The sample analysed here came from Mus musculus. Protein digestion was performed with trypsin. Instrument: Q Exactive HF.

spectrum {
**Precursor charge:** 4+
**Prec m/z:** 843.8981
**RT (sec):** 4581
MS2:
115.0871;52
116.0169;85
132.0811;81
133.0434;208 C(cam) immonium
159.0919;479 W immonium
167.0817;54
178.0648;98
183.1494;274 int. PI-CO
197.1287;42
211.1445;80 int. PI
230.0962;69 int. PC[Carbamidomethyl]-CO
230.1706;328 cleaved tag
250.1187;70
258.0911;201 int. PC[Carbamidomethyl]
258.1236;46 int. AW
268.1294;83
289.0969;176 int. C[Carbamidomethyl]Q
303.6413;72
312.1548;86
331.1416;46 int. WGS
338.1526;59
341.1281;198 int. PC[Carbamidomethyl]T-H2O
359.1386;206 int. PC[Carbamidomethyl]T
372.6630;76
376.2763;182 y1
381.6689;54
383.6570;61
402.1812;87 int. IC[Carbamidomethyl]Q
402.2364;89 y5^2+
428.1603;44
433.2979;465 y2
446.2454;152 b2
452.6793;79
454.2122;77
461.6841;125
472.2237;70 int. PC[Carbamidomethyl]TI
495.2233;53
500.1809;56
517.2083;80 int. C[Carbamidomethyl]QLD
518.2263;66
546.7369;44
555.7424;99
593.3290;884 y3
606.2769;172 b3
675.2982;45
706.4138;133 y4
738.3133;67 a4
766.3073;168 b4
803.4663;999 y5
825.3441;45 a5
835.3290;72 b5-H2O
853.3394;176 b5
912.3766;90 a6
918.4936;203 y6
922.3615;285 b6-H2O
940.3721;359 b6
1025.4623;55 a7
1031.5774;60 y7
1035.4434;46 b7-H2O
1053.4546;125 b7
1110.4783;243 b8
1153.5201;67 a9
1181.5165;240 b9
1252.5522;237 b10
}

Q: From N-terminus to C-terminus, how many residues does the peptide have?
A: Length: 26 residues.

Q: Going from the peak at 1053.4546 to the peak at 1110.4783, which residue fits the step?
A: Gap of 57.0237 observed, consistent with residue mass 57.0215 for glycine (G).

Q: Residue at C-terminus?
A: Lysine [K].

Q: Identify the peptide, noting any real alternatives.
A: [TMT6plex]-SEC[Carbamidomethyl]C[Carbamidomethyl]SSLGAAWGSPC[Carbamidomethyl]TIC[Carbamidomethyl]QLDPIC[Carbamidomethyl]GK[TMT6plex], probability 0.99

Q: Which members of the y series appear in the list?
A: y1, y2, y3, y4, y5, y6 and y7.

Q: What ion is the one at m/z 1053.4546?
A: The peak at m/z 1053.4546 comes from b7, that is, the first 7 residues (SECCSSL), charge 1+.

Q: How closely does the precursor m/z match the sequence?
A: The m/z calculates to 843.8943, so the error is +4.5 ppm.

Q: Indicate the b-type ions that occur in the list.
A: b2, b3, b4, b5, b6, b7, b8, b9 and b10.